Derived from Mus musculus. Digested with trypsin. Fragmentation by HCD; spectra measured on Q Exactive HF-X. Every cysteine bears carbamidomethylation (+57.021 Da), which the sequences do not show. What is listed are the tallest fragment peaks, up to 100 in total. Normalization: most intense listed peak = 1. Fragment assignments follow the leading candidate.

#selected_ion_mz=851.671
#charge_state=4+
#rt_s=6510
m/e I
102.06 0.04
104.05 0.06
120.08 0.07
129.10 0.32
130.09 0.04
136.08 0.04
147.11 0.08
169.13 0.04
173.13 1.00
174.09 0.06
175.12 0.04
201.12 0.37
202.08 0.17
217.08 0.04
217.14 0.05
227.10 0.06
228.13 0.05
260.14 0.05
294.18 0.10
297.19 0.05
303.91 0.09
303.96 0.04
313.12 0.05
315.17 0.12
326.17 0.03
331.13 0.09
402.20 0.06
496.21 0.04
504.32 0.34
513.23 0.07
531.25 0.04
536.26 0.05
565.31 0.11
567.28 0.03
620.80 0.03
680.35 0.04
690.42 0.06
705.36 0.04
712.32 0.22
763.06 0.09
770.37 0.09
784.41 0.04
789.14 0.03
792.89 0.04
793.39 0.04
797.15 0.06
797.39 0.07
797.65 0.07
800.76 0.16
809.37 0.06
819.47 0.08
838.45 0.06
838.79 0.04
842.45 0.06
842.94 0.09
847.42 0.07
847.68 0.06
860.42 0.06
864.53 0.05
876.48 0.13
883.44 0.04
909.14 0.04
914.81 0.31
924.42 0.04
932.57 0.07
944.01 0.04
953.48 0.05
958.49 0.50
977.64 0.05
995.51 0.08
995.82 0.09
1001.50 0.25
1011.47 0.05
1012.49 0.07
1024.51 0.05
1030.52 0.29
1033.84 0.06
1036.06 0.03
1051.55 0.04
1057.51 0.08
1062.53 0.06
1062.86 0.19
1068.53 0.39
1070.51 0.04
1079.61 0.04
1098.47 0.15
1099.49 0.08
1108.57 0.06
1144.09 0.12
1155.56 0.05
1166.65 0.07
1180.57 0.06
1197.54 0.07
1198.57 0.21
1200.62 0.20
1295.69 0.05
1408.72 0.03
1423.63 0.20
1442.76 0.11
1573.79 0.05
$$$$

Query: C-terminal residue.
Arginine (R).

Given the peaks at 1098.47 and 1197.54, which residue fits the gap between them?
Peak-to-peak difference 99.07; matches valine (V), residue mass 99.07.

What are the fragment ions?
102.06 (imm. E), 104.05 (imm. M), 136.08 (imm. Y), 173.13 (a2), 174.09 (internal NS-CO), 175.12 (y1), 201.12 (b2), 202.08 (internal NS), 217.08 (internal SE), 227.10 (internal PE), 228.13 (internal LN), 297.19 (internal PAK), 313.12 (internal NSE-H2O), 315.17 (b3), 326.17 (internal PEV), 331.13 (internal NSE), 402.20 (b4), 513.23 (b5-H2O), 531.25 (b5), 565.31 (y4), 712.32 (y12^2), 763.06 (y20^3), 800.76 (y21^3), 809.37 (y6), 838.45 (y22^3), 842.94 (b15^2), 847.42 (p-NH3^4), 847.68 (p-NH3^4 iso1), 860.42 (y15^2), 876.48 (y23^3), 914.81 (y24^3), 924.42 (y7), 958.49 (y25^3), 1001.50 (y26^3), 1030.52 (y27^3), 1051.55 (y18^2), 1068.53 (y28^3), 1098.47 (y9), 1108.57 (y19^2), 1144.09 (y20^2), 1197.54 (y10), 1200.62 (y21^2), 1423.63 (y12)

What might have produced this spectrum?
SLNSEMDNILANLRLPAKPEVSSDEDVQYR
Posterior probability: 90%
Probably co-isolated: KMFESFIESVPLFK/2 at m/z 851.45, with 147.11 (y1), 260.14 (b2), 294.18 (y2), 504.32 (y4), 536.26 (b4), 690.42 (y6), 819.47 (y7), 883.44 (b7), 1012.49 (b8), 1079.61 (y9), 1166.65 (y10), 1295.69 (y11), 1408.72 (b12), 1442.76 (y12), 1573.79 (y13)